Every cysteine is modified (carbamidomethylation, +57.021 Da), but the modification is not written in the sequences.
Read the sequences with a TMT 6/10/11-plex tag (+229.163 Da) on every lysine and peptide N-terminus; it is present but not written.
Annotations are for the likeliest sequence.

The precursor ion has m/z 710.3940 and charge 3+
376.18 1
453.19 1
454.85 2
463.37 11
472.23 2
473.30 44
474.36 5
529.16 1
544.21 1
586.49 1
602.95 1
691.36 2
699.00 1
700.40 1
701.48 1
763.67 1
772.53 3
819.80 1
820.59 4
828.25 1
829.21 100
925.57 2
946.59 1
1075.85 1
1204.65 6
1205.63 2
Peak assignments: y6++ (463.37), y2 (473.30), y2 13C (474.36), b12++ (772.53), b13++ (829.21), b9 (1204.65), b9 13C (1205.63)
Candidates, best first:
1. SNIFGPTEEPQNIPK: 0.99
PTMs: only the fixed ones | Elemental formula: C90[13C]8H155N21[15N]2O29 | Precursor mass error: +1.5 ppm | Explained intensity: 86% | Bond coverage: 3 of 14 | From protein: Jupiter microtubule associated homolog 2 (JPT2, Q9H910) | Position in protein: 45-59 | Observed mass: 2128.160 Da

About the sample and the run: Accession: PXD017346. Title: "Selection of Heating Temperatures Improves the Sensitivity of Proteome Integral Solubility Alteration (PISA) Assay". The sample is from Homo sapiens. Sample details: material: cell line lysate. For digestion, trypsin was used. MS/MS on Orbitrap Fusion, fragmentation by CID. Fragment tolerance: 0.5 m/z.